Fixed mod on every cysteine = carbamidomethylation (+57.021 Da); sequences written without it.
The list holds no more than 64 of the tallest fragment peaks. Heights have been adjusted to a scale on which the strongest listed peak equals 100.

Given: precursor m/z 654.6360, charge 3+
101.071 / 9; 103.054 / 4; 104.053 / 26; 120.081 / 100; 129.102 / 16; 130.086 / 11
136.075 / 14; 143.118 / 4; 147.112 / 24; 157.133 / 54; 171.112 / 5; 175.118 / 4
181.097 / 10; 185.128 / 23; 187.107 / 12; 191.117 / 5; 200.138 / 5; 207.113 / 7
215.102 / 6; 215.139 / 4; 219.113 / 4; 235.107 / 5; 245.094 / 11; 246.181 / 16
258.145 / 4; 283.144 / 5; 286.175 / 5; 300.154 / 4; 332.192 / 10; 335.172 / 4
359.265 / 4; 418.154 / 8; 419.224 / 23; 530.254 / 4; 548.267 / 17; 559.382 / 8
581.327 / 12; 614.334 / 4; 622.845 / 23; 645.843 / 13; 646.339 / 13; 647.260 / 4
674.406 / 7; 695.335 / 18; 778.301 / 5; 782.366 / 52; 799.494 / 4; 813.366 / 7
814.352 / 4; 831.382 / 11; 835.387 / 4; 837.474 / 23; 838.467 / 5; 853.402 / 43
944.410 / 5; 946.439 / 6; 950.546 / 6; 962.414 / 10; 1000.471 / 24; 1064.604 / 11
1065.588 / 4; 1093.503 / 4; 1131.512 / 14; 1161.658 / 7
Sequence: AITSNDTQMFASFESGQK (confidence 99%)
Calculated monoisotopic mass: 1960.8837 Da
Matched intensity: 67%
Bond coverage: 11 of 17
Order taken from the database: A1-I2, S4-Q8, G16-Q17
Assignments: 101.071 Q immonium | 104.053 M immonium | 120.081 F immonium | 129.102 y1-H2O | 130.086 y1-NH3 | 147.112 y1 | 157.133 a2 | 185.128 b2 | 191.117 int(FA-CO) | 207.113 int(SF-CO) | 215.139 int(IT) | 219.113 int(FA) | 235.107 int(SF) | 258.145 y2-NH3 | 286.175 b3 | 332.192 y3 | 418.154 int(TSND) | 419.224 y4 | 530.254 y5-H2O | 548.267 y5 | 695.335 y6 | 782.366 y7 | 813.366 b8-H2O | 814.352 b8-NH3 | 831.382 b8 | 835.387 y8-H2O | 853.402 y8 | 944.410 b9-H2O | 962.414 b9 | 1000.471 y9 | 1131.512 y10

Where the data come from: The sample comes from Marchantia polymorpha. Digestion enzyme: trypsin. The mass spectrometer used was Q Exactive Plus, with HCD as the fragmentation method.